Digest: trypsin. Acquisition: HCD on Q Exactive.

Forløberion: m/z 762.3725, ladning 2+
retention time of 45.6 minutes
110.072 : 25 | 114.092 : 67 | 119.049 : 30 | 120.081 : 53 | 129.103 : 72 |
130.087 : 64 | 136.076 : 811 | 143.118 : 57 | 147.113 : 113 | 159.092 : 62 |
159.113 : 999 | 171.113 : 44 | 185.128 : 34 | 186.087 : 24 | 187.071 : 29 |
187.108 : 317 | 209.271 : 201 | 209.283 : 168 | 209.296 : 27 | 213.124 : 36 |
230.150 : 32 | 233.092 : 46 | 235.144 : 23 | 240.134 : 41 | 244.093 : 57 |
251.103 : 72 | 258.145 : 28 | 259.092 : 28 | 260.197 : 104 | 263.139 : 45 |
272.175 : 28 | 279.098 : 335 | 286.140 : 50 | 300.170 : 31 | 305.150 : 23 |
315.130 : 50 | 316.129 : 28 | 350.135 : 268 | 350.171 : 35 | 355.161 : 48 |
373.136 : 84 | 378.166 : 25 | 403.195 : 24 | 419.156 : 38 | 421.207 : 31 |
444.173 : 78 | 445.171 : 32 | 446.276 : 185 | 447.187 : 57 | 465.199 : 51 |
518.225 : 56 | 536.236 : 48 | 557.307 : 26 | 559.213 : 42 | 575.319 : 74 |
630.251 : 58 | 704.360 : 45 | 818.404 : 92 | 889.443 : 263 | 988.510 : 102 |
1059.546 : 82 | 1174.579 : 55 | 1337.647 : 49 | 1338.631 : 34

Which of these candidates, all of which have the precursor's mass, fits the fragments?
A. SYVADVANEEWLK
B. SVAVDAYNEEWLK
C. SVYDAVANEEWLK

Chosen: C (SVYDAVANEEWLK).

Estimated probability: 99%
Annotation: 159.113 (a2), 136.076 (Y immonium), 279.098 (int. YD), 187.108 (b2), 350.135 (int. YDA), 889.443 (y7), 446.276 (y3), 147.113 (y1), 260.197 (y2), 988.510 (y8), 818.404 (y6), 373.136 (int. NEE), 1059.546 (y9), 444.173 (int. ANEE), 575.319 (y4), 251.103 (int. YD-CO), 129.103 (y1-H2O), 130.087 (y1-NH3), 159.092 (W immonium), 447.187 (b4-H2O), 143.118 (int. AV-CO), 244.093 (int. NE), 518.225 (b5-H2O), 1174.579 (y10), 465.199 (b4), 286.140 (int. DAV), 315.130 (int. ANE), 1337.647 (y11), 536.236 (b5), 263.139 (int. VY), 704.360 (y5), 171.113 (int. AV), 559.213 (int. NEEW), 350.171 (b3), 445.171 (int. EEW), 300.170 (int. WL), 187.071 (int. DA), 316.129 (int. EW), 259.092 (int. EE), 272.175 (int. WL-CO), 557.307 (y4-H2O), 378.166 (int. VYD), 186.087 (int. AN), 235.144 (int. VY-CO)